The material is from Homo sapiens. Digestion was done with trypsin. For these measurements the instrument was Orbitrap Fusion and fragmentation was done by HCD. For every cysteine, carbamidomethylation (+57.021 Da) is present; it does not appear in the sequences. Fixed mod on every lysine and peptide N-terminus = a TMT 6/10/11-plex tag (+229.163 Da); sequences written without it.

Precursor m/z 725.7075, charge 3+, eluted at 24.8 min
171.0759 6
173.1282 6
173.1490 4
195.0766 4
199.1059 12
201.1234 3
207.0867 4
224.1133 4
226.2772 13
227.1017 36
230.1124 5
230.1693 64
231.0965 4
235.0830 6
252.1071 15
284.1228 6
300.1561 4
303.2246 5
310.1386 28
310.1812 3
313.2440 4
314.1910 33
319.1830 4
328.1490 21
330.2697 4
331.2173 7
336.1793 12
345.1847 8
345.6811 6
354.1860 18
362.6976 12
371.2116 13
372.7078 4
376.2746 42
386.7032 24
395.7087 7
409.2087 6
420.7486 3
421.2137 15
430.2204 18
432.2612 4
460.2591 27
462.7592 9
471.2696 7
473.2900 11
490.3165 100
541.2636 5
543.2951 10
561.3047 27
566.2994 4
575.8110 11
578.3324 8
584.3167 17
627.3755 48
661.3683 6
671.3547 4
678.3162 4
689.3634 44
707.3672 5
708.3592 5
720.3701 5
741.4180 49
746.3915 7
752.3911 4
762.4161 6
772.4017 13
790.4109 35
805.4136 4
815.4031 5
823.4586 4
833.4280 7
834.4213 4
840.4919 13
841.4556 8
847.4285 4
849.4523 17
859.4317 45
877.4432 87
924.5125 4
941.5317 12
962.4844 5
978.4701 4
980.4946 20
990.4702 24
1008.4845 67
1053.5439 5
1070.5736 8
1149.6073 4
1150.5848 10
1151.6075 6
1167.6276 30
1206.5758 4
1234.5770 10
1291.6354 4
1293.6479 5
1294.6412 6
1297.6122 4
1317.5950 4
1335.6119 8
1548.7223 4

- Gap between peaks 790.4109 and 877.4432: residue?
  The spacing of 87.0323 matches serine (S), whose residue mass is 87.0320.

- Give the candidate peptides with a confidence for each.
  TETQTSMPETVNHNK (99%)

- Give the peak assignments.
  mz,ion
173.1282,int. TV-CO
199.1059,int. PE-CO
201.1234,int. TV
224.1133,int. NH-CO
227.1017,int. PE
230.1124,int. TQ
230.1693,whole tag
231.0965,int. ET
252.1071,int. NH
303.2246,a1
310.1386,int. PET-H2O
314.1910,y3^2
328.1490,int. PET
331.2173,b1
362.6976,y4-NH3^2
371.2116,y4^2
376.2746,y1
420.7486,y5^2
432.2612,a2
460.2591,b2
462.7592,y6-NH3^2
471.2696,y6^2
473.2900,y2-NH3
490.3165,y2
543.2951,b3-H2O
561.3047,b3
584.3167,y8^2
627.3755,y3
661.3683,a4
671.3547,b4-H2O
678.3162,int. PETVNH
689.3634,b4
741.4180,y4
762.4161,a5
772.4017,b5-H2O
790.4109,b5
823.4586,y5-NH3
840.4919,y5
849.4523,a6
859.4317,b6-H2O
877.4432,b6
924.5125,y6-NH3
941.5317,y6
990.4702,b7-H2O
1008.4845,b7
1053.5439,y7-NH3
1070.5736,y7
1149.6073,y8-H2O
1167.6276,y8
1206.5758,a9
1234.5770,b9
1335.6119,b10
1548.7223,b12